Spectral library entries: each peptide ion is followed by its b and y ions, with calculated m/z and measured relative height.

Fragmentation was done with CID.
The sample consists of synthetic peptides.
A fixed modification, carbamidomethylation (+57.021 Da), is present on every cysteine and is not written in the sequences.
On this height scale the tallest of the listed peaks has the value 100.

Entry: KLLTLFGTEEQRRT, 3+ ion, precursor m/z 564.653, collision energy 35
242.186/2 [b2]
280.667/4 [y4²⁺]
345.188/1 [y5²⁺]
355.270/2 [b3]
488.744/4 [y8²⁺]
618.820/11 [y10²⁺]
669.344/18 [y11²⁺]
725.886/50 [y12²⁺]
773.492/4 [b7]
782.428/100 [y13²⁺]

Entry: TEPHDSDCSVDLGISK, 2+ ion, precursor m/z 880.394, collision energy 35
404.250/2 [y4]
517.334/8 [y5]
580.236/1 [b5]
632.361/3 [y6]
716.822/4 [y13²⁺]
765.349/100 [y14²⁺]
782.295/3 [b7]
818.462/2 [y8]
978.492/6 [y9]
1093.519/2 [y10]
1128.426/2 [b10]
1180.551/7 [y11]
1243.453/7 [b11]
1295.578/9 [y12]
1356.537/2 [b12]
1432.637/2 [y13]
1526.643/3 [b14]
1529.690/2 [y14]

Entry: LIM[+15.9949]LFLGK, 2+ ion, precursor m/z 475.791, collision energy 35
204.134/6 [y2]
227.175/20 [b2]
289.189/1 [y5²⁺]
317.218/6 [y3]
362.707/6 [y6²⁺]
374.211/14 [b3]
419.249/13 [y7²⁺]
464.287/10 [y4]
487.295/3 [b4]
577.371/21 [y5]
634.363/5 [b5]
724.406/100 [y6]
747.447/6 [b6]
804.469/2 [b7]
837.490/4 [y7]

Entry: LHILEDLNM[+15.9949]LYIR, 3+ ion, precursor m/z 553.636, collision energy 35
175.119/13 [y1]
251.150/8 [b2]
282.679/2 [y4²⁺]
288.203/39 [y2]
356.197/21 [y5²⁺]
361.198/3 [b6²⁺]
364.234/7 [b3]
413.218/45 [y6²⁺]
417.740/28 [b7²⁺]
451.266/100 [y3]
469.760/11 [y7²⁺]
474.761/28 [b8²⁺]
477.318/5 [b4]
527.273/46 [y8²⁺]
548.279/10 [b9²⁺]
564.350/72 [y4]
591.795/9 [y9²⁺]
604.821/59 [b10²⁺]
606.361/19 [b5]
648.337/2 [y10²⁺]
686.352/52 [b11²⁺]
704.879/5 [y11²⁺]
711.386/30 [y5]
721.388/26 [b6]
742.895/47 [b12²⁺]
825.429/20 [y6]
834.472/33 [b7]
948.515/12 [b8]
1095.550/6 [b9]

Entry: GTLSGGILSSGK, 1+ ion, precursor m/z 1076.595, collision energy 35
359.193/3 [b4]
378.198/32 [y4]
416.214/2 [b5]
473.235/13 [b6]
491.282/100 [y5]
586.320/17 [b7]
604.366/13 [y6]
661.388/22 [y7]
699.404/16 [b8]
718.409/68 [y8]
786.436/16 [b9]
805.441/80 [y9]
873.468/10 [b10]
918.525/43 [y10]
930.489/11 [b11]
1019.573/7 [y11]

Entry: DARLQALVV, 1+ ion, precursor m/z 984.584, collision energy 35
343.172/2 [b3]
456.257/1 [b4]
584.315/2 [b5]
655.352/3 [b6]
768.436/8 [b7]
798.520/3 [y7]
867.505/15 [b8]
869.557/100 [y8]

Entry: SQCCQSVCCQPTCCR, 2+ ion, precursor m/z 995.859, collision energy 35
335.150/4 [y2]
376.129/4 [b3]
495.180/11 [y3]
536.159/5 [b4]
596.228/3 [y4]
620.738/3 [y9²⁺]
664.218/4 [b5]
693.281/100 [y5]
728.283/16 [y11²⁺]
751.250/3 [b6]
821.339/26 [y6]
850.318/15 [b7]
888.314/31 [y13²⁺]
952.343/31 [y14²⁺]
981.370/13 [y7]
1010.349/6 [b8]
1141.401/68 [y8]
1170.380/8 [b9]
1240.469/14 [y9]
1298.438/34 [b10]
1327.501/19 [y10]
1395.491/2 [b11]
1455.560/6 [y11]
1496.539/8 [b12]
1615.590/1 [y12]
1656.569/5 [b13]
1816.600/1 [b14]

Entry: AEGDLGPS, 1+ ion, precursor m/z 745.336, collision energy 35
258.108/3 [b3]
260.124/4 [y3]
373.208/20 [y4]
486.219/51 [b5]
488.235/3 [y5]
543.241/100 [b6]
545.257/19 [y6]
640.294/8 [b7]
674.299/2 [y7]

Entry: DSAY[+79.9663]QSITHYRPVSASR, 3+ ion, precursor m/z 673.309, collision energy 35
203.066/1 [b2]
262.151/1 [y2]
274.103/3 [b3]
386.725/9 [y7²⁺]
420.220/2 [y4]
468.257/31 [y8²⁺]
517.133/13 [b4]
519.289/2 [y5]
536.786/41 [y9²⁺]
542.211/2 [b9²⁺]
587.310/99 [y10²⁺]
616.341/30 [y6]
623.742/8 [b10²⁺]
643.852/39 [y11²⁺]
645.192/13 [b5]
687.368/100 [y12²⁺]
701.793/18 [b11²⁺]
732.224/16 [b6]
751.397/60 [y13²⁺]
843.370/2 [b14²⁺]
845.308/2 [b7]
872.912/30 [y14²⁺]
878.888/1 [b15²⁺]
908.431/32 [y15²⁺]
922.404/1 [b16²⁺]
1083.414/2 [b9]
1246.478/1 [b10]